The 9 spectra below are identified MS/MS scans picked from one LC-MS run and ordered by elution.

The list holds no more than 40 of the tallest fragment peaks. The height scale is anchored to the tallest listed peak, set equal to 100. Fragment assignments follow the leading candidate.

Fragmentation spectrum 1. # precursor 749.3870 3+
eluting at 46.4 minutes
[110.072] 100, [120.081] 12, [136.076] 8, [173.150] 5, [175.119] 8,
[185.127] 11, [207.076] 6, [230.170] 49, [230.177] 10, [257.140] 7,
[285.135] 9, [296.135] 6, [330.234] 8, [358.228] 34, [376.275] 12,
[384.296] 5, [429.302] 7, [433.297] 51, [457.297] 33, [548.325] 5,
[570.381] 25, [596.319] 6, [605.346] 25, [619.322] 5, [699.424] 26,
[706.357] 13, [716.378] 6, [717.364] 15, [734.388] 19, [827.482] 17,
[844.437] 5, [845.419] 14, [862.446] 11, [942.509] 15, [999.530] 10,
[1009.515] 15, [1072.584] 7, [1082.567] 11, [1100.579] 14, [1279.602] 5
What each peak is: 376.28 [y(1) +K(tmt)], 433.30 [y(2) +G], 548.33 [y(3) +D], 605.35 [y(4) +G], 734.39 [y(5) +E], 862.45 [y(6) +Q], 1009.52 [y(7) +F], 358.23 [b(1) +(tmt)-Q], 457.30 [b(2) +V], 570.38 [b(3) +I], 699.42 [b(4) +E], 827.48 [b(5) +Q], 942.51 [b(6) +N(deam)], 999.53 [b(7) +G], 1100.58 [b(8) +T], 619.32 [b(9)++ +H], 716.38 [y(5)-H2O], 717.36 [y(5)-NH3], 844.44 [y(6)-H2O], 845.42 [y(6)-NH3], 1082.57 [b(8)-H2O], 330.23 [a(1)], 429.30 [a(2)], 1072.58 [a(8)], 257.14 [int HF-CO], 285.14 [int HF], 296.14 [int GTH], 110.07 [imm(H)], 120.08 [imm(F)], 230.17 [whole tag]
Best match: (tmt)-QVIEQN(deam)GTHFQEGDGK(tmt)
Match probability: 0.99
Formula: C91[13C]8H154N24[15N]2O33; Share of listed intensity explained: 88%; Protein: Dystonin (DST, Q03001)

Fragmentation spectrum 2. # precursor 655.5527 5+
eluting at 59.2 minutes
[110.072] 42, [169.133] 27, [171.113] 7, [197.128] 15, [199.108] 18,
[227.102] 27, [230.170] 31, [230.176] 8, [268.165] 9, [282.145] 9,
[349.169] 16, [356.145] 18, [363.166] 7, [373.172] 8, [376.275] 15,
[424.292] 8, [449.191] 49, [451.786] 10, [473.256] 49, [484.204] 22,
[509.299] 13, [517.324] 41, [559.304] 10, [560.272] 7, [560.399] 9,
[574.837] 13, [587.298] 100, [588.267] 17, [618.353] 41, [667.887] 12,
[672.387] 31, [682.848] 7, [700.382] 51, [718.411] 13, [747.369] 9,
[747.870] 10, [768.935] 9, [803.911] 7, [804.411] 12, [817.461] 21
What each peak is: 376.28 [y(1) +K(tmt)], 424.29 [y(3)++ +NK(tmt)], 517.32 [y(5)++ +GE], 574.84 [y(6)++ +D], 618.35 [y(7)++ +S], 667.89 [y(8)++ +V], 718.41 [y(9)++ +T], 768.94 [y(10)++ +T], 817.46 [y(11)++ +P], 473.26 [b(3) +(tmt)-AGD], 587.30 [b(4) +N], 700.38 [b(5) +I], 559.30 [a(4)], 672.39 [a(5)], 169.13 [int PV-CO], 171.11 [int VA], 197.13 [int PV], 199.11 [int TP], 227.10 [int PE], 268.17 [int PVA], 356.15 [int PEE], 484.20 [int PEEQ], 230.17 [whole tag]
Best match: (tmt)-AGDNIPEEQPVASTPTTVSDGENK(tmt)K(tmt) selected as M+2
Match probability: 0.99
Formula: C131[13C]12H234N33[15N]3O50; Share of listed intensity explained: 71%; Protein: Thioredoxin-related transmembrane protein 2 (TMX2, Q9Y320)

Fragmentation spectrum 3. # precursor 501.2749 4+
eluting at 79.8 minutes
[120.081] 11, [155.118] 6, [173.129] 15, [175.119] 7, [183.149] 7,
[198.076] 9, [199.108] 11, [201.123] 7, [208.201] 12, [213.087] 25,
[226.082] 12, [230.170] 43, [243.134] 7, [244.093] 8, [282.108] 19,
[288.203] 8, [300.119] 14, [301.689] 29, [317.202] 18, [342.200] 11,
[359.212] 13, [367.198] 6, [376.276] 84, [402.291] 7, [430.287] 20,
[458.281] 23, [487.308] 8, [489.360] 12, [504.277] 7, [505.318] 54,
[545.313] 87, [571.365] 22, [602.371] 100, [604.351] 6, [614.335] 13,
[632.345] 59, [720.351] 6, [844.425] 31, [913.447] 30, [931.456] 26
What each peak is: 376.28 [y(1) +K(tmt)], 505.32 [y(2) +E], 602.37 [y(3) +P], 301.69 [y(3)++], 317.20 [b(1) +(tmt)-S], 430.29 [b(2) +I], 545.31 [b(3) +D], 632.35 [b(4) +S], 844.43 [b(6) +PD], 931.46 [b(7) +S], 487.31 [y(2)-H2O], 614.34 [b(4)-H2O], 913.45 [b(7)-H2O], 402.29 [a(2)], 604.35 [a(4)], 173.13 [int SL-CO], 201.12 [int SL], 213.09 [int PD], 226.08 [int EN-H2O], 243.13 [int LE], 244.09 [int EN], 282.11 [int DSP-H2O], 300.12 [int DSP], 230.17 [whole tag]
Best match: (tmt)-SIDSPDSLENIPEK(tmt)
Match probability: 0.99
Formula: C81[13C]8H146N18[15N]2O31; Share of listed intensity explained: 81%

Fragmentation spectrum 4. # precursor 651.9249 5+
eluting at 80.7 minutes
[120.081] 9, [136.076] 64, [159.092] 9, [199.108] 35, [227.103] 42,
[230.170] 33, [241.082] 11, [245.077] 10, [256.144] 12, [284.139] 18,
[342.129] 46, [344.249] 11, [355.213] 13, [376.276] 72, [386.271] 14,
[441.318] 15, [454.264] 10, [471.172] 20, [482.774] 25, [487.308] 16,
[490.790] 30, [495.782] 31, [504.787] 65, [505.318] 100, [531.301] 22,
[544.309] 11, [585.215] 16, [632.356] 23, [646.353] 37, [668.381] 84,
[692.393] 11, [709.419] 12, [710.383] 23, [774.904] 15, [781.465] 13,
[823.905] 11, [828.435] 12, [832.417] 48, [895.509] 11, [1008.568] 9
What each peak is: 376.28 [y(1) +K(tmt)], 505.32 [y(2) +E], 668.38 [y(3) +Y], 781.47 [y(4) +L], 895.51 [y(5) +N], 386.27 [b(1) +(tmt)-R], 709.42 [b(4) +PPE], 355.21 [b(4)++], 454.26 [b(6)++ +PT], 1008.57 [b(7) +T], 504.79 [b(7)++], 646.35 [b(9)++ +PW], 710.38 [b(10)++ +Q], 774.90 [b(11)++ +E], 832.42 [b(12)++ +D], 487.31 [y(2)-H2O], 692.39 [b(4)-NH3], 495.78 [b(7)-H2O++], 544.31 [b(8)-H2O++], 823.91 [b(12)-NH3++], 199.11 [int PT], 227.10 [int PE], 245.08 [int ED], 256.14 [int PW-CO], 284.14 [int PW], 342.13 [int EDP], 471.17 [int EDPE], 585.22 [int PEDEN], 136.08 [imm(Y)], 159.09 [imm(W)], 230.17 [whole tag]
Best match: (tmt)-RPPEPTTPWQEDPEPEDENLYEK(tmt) selected as M+1
Match probability: 0.99
Formula: C139[13C]8H218N32[15N]2O49; Share of listed intensity explained: 85%; Protein: NADH dehydrogenase [ubiquinone] 1 beta subcomplex subunit 11, mitochondrial (NDUFB11, Q9NX14)

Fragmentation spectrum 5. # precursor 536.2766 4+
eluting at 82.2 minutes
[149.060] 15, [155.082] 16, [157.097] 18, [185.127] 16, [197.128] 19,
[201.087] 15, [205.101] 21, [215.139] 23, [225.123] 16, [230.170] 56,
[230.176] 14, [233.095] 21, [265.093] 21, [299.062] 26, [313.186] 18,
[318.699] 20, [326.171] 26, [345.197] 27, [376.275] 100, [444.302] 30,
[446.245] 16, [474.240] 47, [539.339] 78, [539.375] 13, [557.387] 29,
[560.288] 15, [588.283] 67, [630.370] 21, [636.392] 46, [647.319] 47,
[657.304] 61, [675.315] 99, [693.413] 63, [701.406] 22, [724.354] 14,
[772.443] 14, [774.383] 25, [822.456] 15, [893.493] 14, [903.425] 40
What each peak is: 376.28 [y(1) +K(tmt)], 539.34 [y(2) +Y], 636.39 [y(3) +P], 318.70 [y(3)++], 693.41 [y(4) +G], 822.46 [y(5) +E], 893.49 [y(6) +A], 345.20 [b(1) +(tmt)-D], 474.24 [b(2) +E], 588.28 [b(3) +N], 675.32 [b(4) +S], 774.38 [b(5) +V], 903.43 [b(6) +E], 657.30 [b(4)-H2O], 446.25 [a(2)], 560.29 [a(3)], 647.32 [a(4)], 155.08 [int GP], 197.13 [int LT-H2O], 201.09 [int AE], 205.10 [int TM-CO], 215.14 [int LT], 233.10 [int TM], 230.17 [whole tag]
Best match: (tmt)-DENSVELTMAEGPYK(tmt) selected as M+1
Match probability: 0.99
Formula: C87[13C]8H151N19[15N]2O32S; Share of listed intensity explained: 75%; Protein: Neutral alpha-glucosidase AB (GANAB, Q14697)

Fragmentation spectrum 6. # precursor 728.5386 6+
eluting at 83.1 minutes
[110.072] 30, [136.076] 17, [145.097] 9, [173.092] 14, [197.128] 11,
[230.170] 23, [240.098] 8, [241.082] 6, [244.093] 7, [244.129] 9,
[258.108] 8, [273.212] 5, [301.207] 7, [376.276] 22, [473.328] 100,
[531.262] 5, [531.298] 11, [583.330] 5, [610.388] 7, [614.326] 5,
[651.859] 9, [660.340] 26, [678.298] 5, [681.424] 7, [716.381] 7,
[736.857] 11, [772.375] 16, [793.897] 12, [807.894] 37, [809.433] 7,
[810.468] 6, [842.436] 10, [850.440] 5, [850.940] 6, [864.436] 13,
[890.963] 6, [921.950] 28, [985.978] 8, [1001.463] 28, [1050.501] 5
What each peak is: 376.28 [y(1) +K(tmt)], 473.33 [y(2) +P], 610.39 [y(3) +H], 681.42 [y(4) +A], 810.47 [y(5) +E], 583.33 [y(8)++ +NQL], 651.86 [y(9)++ +H], 716.38 [y(10)++ +E], 809.43 [y(12)++ +SV], 890.96 [y(13)++ +Y], 301.21 [b(1) +(tmt)-A], 531.30 [b(3) +TE], 660.34 [b(4) +E], 1001.46 [b(7) +PED], 736.86 [b(11)++], 772.38 [b(12)++ +A], 807.89 [b(13)++ +A], 864.44 [b(14)++ +L], 921.95 [b(15)++ +D], 985.98 [b(16)++ +Q], 1050.50 [b(17)++ +E], 273.21 [a(1)], 145.10 [int TA-CO], 173.09 [int TA], 240.10 [int QE-H2O], 244.09 [int DQ], 244.13 [int TAA], 258.11 [int QE], 110.07 [imm(H)], 136.08 [imm(Y)], 230.17 [whole tag]
Best match: (tmt)-ATEEPEDVRSEAALDQEQITAAYSVEHNQLEAHPK(tmt) selected as M+2
Match probability: 0.98
Formula: C181[13C]8H297N49[15N]2O67; Share of listed intensity explained: 88%; Protein: Protein PRRC2C (PRRC2C, Q9Y520)

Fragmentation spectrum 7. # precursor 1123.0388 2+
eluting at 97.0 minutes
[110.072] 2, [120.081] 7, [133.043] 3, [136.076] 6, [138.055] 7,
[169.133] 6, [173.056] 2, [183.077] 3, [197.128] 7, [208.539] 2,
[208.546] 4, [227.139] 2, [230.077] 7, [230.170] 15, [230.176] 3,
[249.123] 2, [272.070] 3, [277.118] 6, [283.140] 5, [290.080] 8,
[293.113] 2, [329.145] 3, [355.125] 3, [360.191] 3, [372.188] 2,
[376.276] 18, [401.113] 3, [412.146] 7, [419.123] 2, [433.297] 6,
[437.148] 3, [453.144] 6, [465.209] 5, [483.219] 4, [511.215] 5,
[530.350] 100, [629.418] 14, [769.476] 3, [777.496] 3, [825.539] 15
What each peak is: 376.28 [y(1) +K(tmt)], 433.30 [y(2) +G], 530.35 [y(3) +P], 629.42 [y(4) +V], 825.54 [y(6) +PV], 183.08 [b(2)-H2O], 355.13 [b(4)-H2O], 412.15 [b(5)-H2O], 511.22 [b(6)-H2O], 169.13 [int PV-CO], 173.06 [int GD], 197.13 [int PV], 230.08 [int GDG], 249.12 [int FE-CO], 272.07 [int EC(cam)-H2O], 277.12 [int FE], 290.08 [int EC(cam)], 293.11 [int EY], 329.15 [int GDGV], 360.19 [int YPV], 401.11 [int EC(cam)E-H2O], 419.12 [int EC(cam)E], 437.15 [int FEC(cam)], 453.14 [int C(cam)EY], 120.08 [imm(F)], 133.04 [imm(C(cam))], 136.08 [imm(Y)], 230.17 [whole tag]
Best match: EAGDGVFEC(cam)EYYPVVPGK(tmt)
Match probability: 0.90
Formula: C99[13C]4H150N21[15N]O32S; Share of listed intensity explained: 86%; Protein: Filamin-C (FLNC, Q14315)

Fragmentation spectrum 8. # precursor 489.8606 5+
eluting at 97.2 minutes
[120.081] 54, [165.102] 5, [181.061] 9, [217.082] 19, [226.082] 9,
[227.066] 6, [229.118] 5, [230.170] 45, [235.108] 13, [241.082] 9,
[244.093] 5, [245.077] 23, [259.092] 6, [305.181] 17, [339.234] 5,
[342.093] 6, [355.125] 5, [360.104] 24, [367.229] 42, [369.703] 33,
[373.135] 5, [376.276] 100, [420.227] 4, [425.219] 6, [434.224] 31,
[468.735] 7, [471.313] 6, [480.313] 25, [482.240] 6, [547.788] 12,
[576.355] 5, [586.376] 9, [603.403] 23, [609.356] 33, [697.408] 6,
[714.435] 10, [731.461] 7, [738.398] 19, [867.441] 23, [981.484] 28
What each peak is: 376.28 [y(1) +K(tmt)], 603.40 [y(3) +NL], 731.46 [y(4) +Q], 367.23 [b(1) +(tmt)-H], 480.31 [b(2) +I], 609.36 [b(3) +E], 305.18 [b(3)++], 738.40 [b(4) +E], 369.70 [b(4)++], 867.44 [b(5) +E], 434.22 [b(5)++], 981.48 [b(6) +N], 547.79 [b(7)++ +L], 586.38 [y(3)-NH3], 714.44 [y(4)-NH3], 425.22 [b(5)-H2O++], 482.24 [b(6)-H2O++], 339.23 [a(1)], 217.08 [int DE-CO], 226.08 [int EN-H2O], 227.07 [int DE-H2O], 229.12 [int ID], 241.08 [int EE-H2O], 244.09 [int EN], 245.08 [int DE], 259.09 [int EE], 342.09 [int DED-H2O], 355.13 [int EEN-H2O], 360.10 [int DED], 373.14 [int EEN], 120.08 [imm(F)], 230.17 [whole tag]
Best match: (tmt)-HIEEENLIDEDFQNLK(tmt) selected as M+1
Match probability: 0.99
Formula: C102[13C]8H172N24[15N]2O36; Share of listed intensity explained: 92%; Protein: Mucin-13 (MUC13, Q9H3R2)

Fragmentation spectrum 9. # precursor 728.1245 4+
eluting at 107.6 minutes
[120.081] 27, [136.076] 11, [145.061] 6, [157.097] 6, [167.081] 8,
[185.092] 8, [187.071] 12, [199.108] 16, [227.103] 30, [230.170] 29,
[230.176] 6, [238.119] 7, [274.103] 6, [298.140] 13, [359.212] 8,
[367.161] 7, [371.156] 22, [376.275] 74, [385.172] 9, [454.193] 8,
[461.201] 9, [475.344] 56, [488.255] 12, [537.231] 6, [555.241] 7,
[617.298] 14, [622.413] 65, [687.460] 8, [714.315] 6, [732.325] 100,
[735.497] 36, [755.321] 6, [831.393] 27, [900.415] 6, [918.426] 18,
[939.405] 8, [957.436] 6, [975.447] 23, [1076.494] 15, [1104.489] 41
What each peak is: 376.28 [y(1) +K(tmt)], 475.34 [y(2) +V], 622.41 [y(3) +F], 735.50 [y(4) +L], 359.21 [b(1) +(tmt)-E], 488.26 [b(2) +E], 617.30 [b(3) +E], 732.33 [b(4) +D], 831.39 [b(5) +V], 918.43 [b(6) +S], 975.45 [b(7) +G], 1104.49 [b(8) +E], 714.32 [b(4)-H2O], 900.42 [b(6)-H2O], 957.44 [b(7)-H2O], 1076.49 [a(8)], 145.06 [int SG], 157.10 [int SP-CO], 167.08 [int SP-H2O], 185.09 [int SP], 187.07 [int GE], 199.11 [int EP-CO], 227.10 [int EP], 274.10 [int SGE], 298.14 [int PEA], 371.16 [int SGEP], 385.17 [int PEAS], 120.08 [imm(F)], 230.17 [whole tag]
Best match: (tmt)-EEEDVSGEPEASPSADTTILFVK(tmt) selected as M+1
Match probability: 0.99
Formula: C121[13C]8H204N26[15N]2O47; Share of listed intensity explained: 90%; Protein: Translocon-associated protein subunit alpha (SSR1, P43307)

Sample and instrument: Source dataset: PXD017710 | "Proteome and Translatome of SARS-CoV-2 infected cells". Sample source (organism): Homo sapiens. Experimental condition: run type: fraction series; material: cells; fraction: 2. Peptides were generated by digestion with trypsin. Spectra were acquired by HCD fragmentation; the instrument was Q Exactive HF.